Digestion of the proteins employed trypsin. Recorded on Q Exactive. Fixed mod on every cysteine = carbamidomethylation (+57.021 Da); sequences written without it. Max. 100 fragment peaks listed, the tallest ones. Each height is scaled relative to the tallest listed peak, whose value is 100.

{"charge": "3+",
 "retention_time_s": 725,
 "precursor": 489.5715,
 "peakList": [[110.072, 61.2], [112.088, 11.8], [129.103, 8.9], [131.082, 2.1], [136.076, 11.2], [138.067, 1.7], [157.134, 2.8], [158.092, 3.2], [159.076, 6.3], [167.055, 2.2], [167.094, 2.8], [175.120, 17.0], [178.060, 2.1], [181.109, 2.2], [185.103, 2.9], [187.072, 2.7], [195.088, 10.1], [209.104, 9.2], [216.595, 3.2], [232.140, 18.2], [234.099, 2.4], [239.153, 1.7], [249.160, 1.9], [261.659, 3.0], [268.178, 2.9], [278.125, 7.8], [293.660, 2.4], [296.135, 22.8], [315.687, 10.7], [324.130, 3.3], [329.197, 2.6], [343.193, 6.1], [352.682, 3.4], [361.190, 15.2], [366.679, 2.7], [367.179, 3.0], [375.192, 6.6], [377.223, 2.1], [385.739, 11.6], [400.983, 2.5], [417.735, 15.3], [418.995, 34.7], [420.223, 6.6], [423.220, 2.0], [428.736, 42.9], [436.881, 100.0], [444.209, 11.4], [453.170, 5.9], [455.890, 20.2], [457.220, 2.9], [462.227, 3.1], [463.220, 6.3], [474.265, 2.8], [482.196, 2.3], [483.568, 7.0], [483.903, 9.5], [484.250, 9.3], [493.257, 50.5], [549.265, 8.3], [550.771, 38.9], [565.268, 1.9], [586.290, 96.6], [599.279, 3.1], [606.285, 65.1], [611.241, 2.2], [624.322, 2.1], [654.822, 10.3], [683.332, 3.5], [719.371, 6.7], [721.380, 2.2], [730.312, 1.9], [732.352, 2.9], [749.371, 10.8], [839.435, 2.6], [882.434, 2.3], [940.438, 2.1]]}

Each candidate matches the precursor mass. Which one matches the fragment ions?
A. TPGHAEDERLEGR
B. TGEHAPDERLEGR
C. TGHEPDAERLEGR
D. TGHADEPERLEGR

Answer: D
Matches among the b and y ions: 7 for A, 8 for B, 10 for C and 16 for D.

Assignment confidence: 0.99
Peak identities: 175.120 is y1+ +R, 232.140 is y2+ +G, 361.190 is y3+ +E, 474.265 is y4+ +L, 315.687 is y5++ +R, 428.736 is y7++ +PE, 493.257 is y8++ +E, 550.771 is y9++ +D, 586.290 is y10++ +A, 654.822 is y11++ +H, 436.881 is y11+++, 683.332 is y12++ +G, 455.890 is y12+++, 159.076 is b2+ +TG, 296.135 is b3+ +H, 367.179 is b4+ +A, 482.196 is b5+ +D, 611.241 is b6+ +E, 158.092 is y1-NH3+, 839.435 is y7-NH3+, 420.223 is y7-NH3++, 484.250 is y8-H2O++, 278.125 is b3-H2O+, 131.082 is a2+, 483.568 is prec-H2O+++, 483.903 is prec-NH3+++, 167.094 is internal GH-CO, 181.109 is internal HA-CO, 187.072 is internal AD, 195.088 is internal GH, 209.104 is internal HA, 324.130 is internal HAD, 453.170 is internal HADE, 110.072 is imm. H, 112.088 is imm. R-NH3